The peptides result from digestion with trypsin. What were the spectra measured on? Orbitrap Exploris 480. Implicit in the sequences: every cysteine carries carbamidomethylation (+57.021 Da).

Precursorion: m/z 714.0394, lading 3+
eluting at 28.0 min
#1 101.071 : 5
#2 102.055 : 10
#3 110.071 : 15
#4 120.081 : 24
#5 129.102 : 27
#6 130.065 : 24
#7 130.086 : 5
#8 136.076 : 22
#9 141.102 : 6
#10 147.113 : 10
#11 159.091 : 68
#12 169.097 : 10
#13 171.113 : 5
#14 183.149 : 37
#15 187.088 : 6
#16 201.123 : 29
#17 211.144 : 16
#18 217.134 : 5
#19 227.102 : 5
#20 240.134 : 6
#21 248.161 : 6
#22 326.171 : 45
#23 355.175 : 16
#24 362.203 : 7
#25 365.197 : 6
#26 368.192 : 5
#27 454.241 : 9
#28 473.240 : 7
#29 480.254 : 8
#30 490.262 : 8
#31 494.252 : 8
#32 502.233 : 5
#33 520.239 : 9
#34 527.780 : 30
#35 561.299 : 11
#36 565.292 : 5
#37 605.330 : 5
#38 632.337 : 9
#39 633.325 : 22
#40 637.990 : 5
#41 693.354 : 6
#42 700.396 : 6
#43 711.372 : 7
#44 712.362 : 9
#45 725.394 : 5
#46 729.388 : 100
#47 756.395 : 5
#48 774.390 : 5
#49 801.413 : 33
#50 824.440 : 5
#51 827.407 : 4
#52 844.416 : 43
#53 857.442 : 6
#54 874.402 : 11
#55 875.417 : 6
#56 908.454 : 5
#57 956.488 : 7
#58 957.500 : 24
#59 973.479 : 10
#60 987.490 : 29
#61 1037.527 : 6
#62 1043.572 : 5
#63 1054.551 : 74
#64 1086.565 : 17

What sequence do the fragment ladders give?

In neutral form, the 3+ precursor at m/z 714.0394 has a mass of 2139.096 Da.

With water plus a proton (19.018) as the starting point, the y ladder from the C-terminus reads:
y1 147.113: +128.095 = K
y2 248.161: +101.048 = T
y3 362.203: +114.042 = N
y4 490.262: +128.059 = Q
y5 561.299: +71.037 = A
y6 632.337: +71.038 = A
y7 729.388: +97.051 = P
y8 844.416: +115.028 = D
y9 957.500: +113.084 = L/I
y10 1054.551: +97.051 = P
The gap from the last y ion to the whole peptide (MH+) is 1085.55, which corresponds to a gap of unknown composition

For the b series, read from the N-terminus and start from a proton (1.007):
b(n) 520.239: +519.232 = a gap of unknown composition
b(n) 633.325: +113.086 = L/I
b(n) 801.413: +168.088 = a gap that fits A + P (order open)
b(n) 987.490: +186.077 = W
b(n) 1086.565: +99.075 = V

These singly charged ions give only part of the sequence: [519.232 Da]L[168.088 Da]WVPLDPAAQNTK. Any L could be I.

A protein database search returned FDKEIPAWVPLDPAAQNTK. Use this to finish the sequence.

The gap of 519.232 is FDKE, calculated 519.233.
The gap of 168.088 is PA, calculated 168.090.
Calculated mass 2139.100 Da; observed 2139.096 Da.

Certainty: 0.99
Peaks accounted for:
147.11  y1
248.16  y2
362.20  y3
490.26  y4
561.30  y5
632.34  y6
729.39  y7
365.20  y7^2
844.42  y8
957.50  y9
1054.55  y10
527.78  y10^2
520.24  b4
633.33  b5
801.41  b7
987.49  b8
494.25  b8^2
1086.57  b9
129.10  y1-18
130.09  y1-17
473.24  y4-17
711.37  y7-18
1037.53  y10-17
502.23  b4-18
712.36  b6-18
605.33  a5
141.10  internal PA-28
169.10  internal PA
183.15  internal IP-28
211.14  internal IP
240.13  internal PAA
326.17  internal PLD
355.18  internal PAW
368.19  internal PAAQ
101.07  Q immonium
102.06  E immonium
120.08  F immonium
159.09  W immonium